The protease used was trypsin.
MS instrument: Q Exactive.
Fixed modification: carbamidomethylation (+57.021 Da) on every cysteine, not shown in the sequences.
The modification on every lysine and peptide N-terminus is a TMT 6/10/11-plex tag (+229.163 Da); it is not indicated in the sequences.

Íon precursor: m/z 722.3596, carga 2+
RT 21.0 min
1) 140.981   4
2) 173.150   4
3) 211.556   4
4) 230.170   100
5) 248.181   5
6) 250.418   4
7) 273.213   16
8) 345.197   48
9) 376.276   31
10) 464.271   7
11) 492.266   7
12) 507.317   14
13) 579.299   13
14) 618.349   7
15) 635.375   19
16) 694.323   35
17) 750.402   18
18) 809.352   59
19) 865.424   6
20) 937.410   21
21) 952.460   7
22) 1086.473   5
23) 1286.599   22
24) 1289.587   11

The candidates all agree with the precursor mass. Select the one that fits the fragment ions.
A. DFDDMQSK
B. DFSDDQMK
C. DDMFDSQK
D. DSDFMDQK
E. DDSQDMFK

Candidate B. b and y ions with a match: 4 for A, 12 for B, 2 for C, 4 for D and 2 for E.

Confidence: secure, 99%
Peaks accounted for:
m/z 230.170: intact tag
m/z 345.197: b1+
m/z 376.276: y1+
m/z 464.271: a2+
m/z 492.266: b2+
m/z 507.317: y2+
m/z 579.299: b3+
m/z 618.349: y3-NH3+
m/z 635.375: y3+
m/z 694.323: b4+
m/z 750.402: y4+
m/z 809.352: b5+
m/z 865.424: y5+
m/z 937.410: b6+
m/z 952.460: y6+